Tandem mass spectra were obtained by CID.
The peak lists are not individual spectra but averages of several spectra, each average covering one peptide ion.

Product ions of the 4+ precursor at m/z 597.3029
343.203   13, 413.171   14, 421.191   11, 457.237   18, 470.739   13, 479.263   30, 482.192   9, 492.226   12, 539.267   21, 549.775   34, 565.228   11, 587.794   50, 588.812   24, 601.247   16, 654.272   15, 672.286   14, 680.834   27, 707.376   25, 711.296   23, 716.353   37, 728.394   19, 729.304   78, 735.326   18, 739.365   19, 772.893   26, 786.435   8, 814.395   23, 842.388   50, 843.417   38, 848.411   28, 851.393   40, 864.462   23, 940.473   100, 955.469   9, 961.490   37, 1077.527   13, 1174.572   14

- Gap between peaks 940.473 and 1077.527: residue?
  Here the gap is 137.054, a match for histidine (H) with its residue mass of 137.059.

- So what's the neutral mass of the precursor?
  With 1.00728 as the proton mass, (m/z − 1.00728) × 4 = 2385.182 Da.

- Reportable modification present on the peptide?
  No modifications to list.

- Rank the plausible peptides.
  SSHTSTAGLLAWPHPDGAGSLPAR
Probability: 99%

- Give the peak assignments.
  * 343.203 = y3
* 413.171 = b4
* 421.191 = int(WPH)
* 470.739 = y10++
* 482.192 = b5-H2O
* 492.226 = int(AWPH)
* 539.267 = y11++
* 587.794 = y12++
* 601.247 = b6
* 654.272 = b7-H2O
* 672.286 = b7
* 680.834 = y13++
* 711.296 = b8-H2O
* 716.353 = y14++
* 728.394 = y8
* 729.304 = b8
* 772.893 = y15++
* 814.395 = a9
* 842.388 = b9
* 843.417 = y9
* 940.473 = y10
* 955.469 = b10
* 1077.527 = y11
* 1174.572 = y12

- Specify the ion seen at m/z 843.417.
  That's y9 at m/z 843.417, in other words the last 9 residues (DGAGSLPAR), charge 1+.

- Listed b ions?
  b4, b6, b7, b8, b9 and b10.